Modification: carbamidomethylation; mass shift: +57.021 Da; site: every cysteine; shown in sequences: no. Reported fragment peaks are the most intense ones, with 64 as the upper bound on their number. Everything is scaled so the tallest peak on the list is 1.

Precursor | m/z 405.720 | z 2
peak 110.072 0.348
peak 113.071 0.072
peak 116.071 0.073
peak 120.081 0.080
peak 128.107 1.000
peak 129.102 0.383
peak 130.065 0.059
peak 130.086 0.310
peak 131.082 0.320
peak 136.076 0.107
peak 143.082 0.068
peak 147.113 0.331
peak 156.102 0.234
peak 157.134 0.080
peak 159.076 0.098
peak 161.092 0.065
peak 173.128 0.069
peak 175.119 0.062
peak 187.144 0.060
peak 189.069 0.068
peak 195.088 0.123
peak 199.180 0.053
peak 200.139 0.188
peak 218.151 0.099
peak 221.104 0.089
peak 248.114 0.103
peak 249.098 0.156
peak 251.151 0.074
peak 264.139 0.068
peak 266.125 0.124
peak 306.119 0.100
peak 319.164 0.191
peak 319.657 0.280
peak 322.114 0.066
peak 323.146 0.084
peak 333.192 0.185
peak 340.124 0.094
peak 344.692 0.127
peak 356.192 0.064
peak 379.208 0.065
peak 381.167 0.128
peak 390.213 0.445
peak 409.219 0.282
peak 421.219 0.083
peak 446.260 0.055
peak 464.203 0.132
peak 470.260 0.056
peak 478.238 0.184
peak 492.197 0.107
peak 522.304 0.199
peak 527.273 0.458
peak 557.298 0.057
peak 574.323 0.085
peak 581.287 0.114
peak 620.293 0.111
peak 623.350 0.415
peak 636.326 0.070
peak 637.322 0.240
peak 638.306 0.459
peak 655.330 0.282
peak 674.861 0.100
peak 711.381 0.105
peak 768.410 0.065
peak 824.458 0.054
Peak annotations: 147.113: y1 +K, 333.192: y2 +W, 390.213: y3 +G, 527.273: y4 +H, 264.139: y4++, 655.330: y5 +Q, 156.102: b1 +[Acetyl]-I, 421.219: b3 +QH, 478.238: b4 +G, 129.102: y1-H2O, 130.086: y1-NH3, 638.306: y5-NH3, 319.657: y5-NH3++, 128.107: a1, 195.088: HG internal, 266.125: QH internal, 323.146: QHG internal, 381.167: HGW internal, 110.072: imm. H
Rank 1: [Acetyl]-IQHGWK, 0.90
PTMs: acetylation on the N-terminus | Explained intensity: 52% | Observed mass: 809.425 Da | Residues whose order the peaks leave open: none

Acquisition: The analysed material came from Homo sapiens. Digested with trypsin. The fragments were produced by HCD.